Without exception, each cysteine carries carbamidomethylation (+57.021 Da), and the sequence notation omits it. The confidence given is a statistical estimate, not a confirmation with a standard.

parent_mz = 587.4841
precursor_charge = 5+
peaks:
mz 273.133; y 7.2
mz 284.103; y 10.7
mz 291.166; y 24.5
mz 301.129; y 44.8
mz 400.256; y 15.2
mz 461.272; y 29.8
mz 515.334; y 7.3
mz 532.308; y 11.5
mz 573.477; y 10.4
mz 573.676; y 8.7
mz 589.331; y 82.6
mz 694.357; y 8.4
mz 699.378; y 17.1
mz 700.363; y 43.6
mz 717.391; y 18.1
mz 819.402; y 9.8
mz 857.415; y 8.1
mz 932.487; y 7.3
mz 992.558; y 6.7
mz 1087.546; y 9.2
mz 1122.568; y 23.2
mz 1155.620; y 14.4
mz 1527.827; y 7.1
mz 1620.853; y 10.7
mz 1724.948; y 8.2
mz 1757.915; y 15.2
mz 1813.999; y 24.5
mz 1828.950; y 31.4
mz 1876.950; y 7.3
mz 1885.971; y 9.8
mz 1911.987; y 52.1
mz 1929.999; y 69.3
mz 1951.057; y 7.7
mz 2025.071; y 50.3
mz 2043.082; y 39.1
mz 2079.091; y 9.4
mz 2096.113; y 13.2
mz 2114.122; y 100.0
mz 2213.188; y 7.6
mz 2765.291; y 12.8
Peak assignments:
400.256: y4
2765.291: y26
301.129: a3
Top candidate: APCGAVGHGAHYHSQSVESFFAHVPGVK
Estimated probability: 0.60
Observed mass: 2932.384 Da

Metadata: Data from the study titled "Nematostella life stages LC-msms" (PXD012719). The sample analysed here came from Nematostella vectensis. Protease: trypsin. Instrument = Q Exactive. Note that fragments of known charge are reported as if singly charged.